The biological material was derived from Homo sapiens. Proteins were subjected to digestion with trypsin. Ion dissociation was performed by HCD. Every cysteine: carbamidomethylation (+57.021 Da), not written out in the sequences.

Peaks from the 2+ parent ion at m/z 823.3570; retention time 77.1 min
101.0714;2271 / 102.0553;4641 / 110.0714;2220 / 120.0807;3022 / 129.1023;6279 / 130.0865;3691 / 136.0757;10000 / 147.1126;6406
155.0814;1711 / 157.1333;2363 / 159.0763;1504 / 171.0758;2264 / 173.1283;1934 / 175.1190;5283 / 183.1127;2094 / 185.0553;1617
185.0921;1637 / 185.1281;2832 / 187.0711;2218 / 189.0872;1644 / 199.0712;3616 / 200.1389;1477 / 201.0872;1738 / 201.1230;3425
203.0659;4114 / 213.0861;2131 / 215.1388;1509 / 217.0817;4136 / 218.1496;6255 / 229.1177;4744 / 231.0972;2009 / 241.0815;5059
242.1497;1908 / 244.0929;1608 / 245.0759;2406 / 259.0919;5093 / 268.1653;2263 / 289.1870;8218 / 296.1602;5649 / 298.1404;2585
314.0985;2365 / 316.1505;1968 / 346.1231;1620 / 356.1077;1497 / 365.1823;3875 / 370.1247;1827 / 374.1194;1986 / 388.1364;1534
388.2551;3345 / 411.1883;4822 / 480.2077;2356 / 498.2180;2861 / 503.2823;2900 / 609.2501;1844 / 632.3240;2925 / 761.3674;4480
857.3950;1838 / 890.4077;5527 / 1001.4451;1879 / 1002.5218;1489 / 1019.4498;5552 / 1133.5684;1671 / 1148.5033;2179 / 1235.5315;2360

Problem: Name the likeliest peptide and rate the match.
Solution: [-17.0265]-QALDSEEEEEDVAAK (confidence 99%)

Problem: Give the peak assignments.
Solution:
* 101.0714 = imm. Q
* 102.0553 = imm. E
* 129.1023 = y1-H2O
* 130.0865 = y1-NH3
* 147.1126 = y1
* 155.0814 = a2
* 157.1333 = AL-CO internal
* 185.0553 = DS-H2O internal
* 185.1281 = AL internal
* 189.0872 = SE-CO internal
* 199.0712 = SE-H2O internal
* 200.1389 = y2-H2O
* 201.1230 = y2-NH3
* 203.0659 = DS internal
* 217.0817 = SE internal
* 218.1496 = y2
* 229.1177 = LD internal
* 231.0972 = EE-CO internal
* 241.0815 = EE-H2O internal
* 242.1497 = VAA internal
* 245.0759 = ED internal
* 259.0919 = EE internal
* 268.1653 = a3
* 289.1870 = y3
* 296.1602 = b3
* 298.1404 = LDS-H2O internal
* 316.1505 = LDS internal
* 346.1231 = SEE internal
* 356.1077 = EED-H2O internal
* 370.1247 = EEE-H2O internal
* 374.1194 = EED internal
* 388.1364 = EEE internal
* 388.2551 = y4
* 411.1883 = b4
* 480.2077 = b5-H2O
* 498.2180 = b5
* 503.2823 = y5
* 609.2501 = b6-H2O
* 632.3240 = y6
* 761.3674 = y7
* 890.4077 = y8
* 1001.4451 = y9-H2O
* 1019.4498 = y9
* 1148.5033 = y10
* 1235.5315 = y11

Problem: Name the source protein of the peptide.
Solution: Reticulophagy regulator 2 (RETREG2, Q8NC44), residues 381 to 395.

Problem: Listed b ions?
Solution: b3, b4 and b5.

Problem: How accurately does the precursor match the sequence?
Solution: The theoretical value, m/z 823.3574, yields a relative error of -0.5 ppm.